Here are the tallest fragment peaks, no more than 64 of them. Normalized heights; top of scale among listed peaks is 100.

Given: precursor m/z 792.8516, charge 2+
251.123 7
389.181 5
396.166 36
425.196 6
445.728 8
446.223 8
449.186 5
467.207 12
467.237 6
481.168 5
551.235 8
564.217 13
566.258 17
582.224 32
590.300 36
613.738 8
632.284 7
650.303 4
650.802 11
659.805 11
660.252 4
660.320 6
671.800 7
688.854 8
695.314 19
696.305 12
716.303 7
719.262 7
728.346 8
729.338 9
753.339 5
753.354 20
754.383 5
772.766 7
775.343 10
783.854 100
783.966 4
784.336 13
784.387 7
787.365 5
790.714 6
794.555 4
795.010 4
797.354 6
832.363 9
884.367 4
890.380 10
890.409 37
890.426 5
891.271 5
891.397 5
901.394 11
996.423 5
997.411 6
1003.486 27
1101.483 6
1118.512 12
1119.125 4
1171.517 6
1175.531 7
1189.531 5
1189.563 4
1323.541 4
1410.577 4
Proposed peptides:
  EHEADLHYAQESR (confidence 99%)
Formula: C66H97N21O25 | Calculated monoisotopic mass: 1583.6964 Da | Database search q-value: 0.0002 | Species: Mus musculus | Observed mass: 1583.689 Da
Marked peaks: b4-H2O = 449.186; b5 = 582.224; y5 = 590.300; y11-H2O 2+ = 650.802; y11 2+ = 659.805; y12 2+ = 728.346; y6 = 753.354; parent-H2O 2+ = 783.854; parent-NH3 2+ = 784.336; b7 = 832.363; y7 = 890.409; y8 = 1003.486; y9-NH3 = 1101.483; y9 = 1118.512; y10 = 1189.563; b11 = 1323.541; b12 = 1410.577

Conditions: Sample species: Mus musculus. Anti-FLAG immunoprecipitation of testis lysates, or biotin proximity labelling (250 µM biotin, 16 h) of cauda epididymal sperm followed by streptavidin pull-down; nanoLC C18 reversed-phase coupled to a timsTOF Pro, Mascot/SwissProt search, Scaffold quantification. Sample conditions: method: nanoLC-MS/MS, timsTOF Pro. Protein digestion was performed with trypsin.